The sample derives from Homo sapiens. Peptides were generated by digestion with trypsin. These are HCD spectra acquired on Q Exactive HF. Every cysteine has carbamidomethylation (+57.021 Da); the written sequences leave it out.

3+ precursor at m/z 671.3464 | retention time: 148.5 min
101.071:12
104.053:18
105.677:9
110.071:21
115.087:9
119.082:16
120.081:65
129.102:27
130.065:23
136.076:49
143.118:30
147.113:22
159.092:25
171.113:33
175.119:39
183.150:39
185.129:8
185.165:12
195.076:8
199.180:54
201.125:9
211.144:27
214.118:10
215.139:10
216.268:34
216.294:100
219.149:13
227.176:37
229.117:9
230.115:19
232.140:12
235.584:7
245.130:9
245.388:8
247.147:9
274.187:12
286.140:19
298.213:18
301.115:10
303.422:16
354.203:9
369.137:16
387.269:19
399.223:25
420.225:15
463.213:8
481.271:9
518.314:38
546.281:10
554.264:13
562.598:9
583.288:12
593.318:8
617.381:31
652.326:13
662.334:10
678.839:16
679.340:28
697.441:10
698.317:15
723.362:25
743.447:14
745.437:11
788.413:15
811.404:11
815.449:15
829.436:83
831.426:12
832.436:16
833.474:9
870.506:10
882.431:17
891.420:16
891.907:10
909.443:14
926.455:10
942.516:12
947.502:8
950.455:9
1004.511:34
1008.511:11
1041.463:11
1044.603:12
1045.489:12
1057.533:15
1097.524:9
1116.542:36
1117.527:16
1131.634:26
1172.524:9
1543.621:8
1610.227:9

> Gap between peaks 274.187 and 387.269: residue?
Observed 113.082, residue mass 113.084, matched to leucine or isoleucine (L/I).

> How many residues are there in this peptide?
Residue count: 18.

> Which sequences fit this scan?
GNMLHVAWVGDSQVMLVR (99%)

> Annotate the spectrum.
{"101.071": "imm. Q", "104.053": "imm. M", "110.071": "imm. H", "159.092": "imm. W", "175.119": "y1", "274.187": "y2", "387.269": "y3", "518.314": "y4", "617.381": "y5", "652.326": "b6", "698.317": "b13++", "723.362": "b7", "745.437": "y6", "815.449": "y7-NH3", "891.420": "b8-H2O", "909.443": "b8", "947.502": "y8", "1004.511": "y9", "1008.511": "b9"}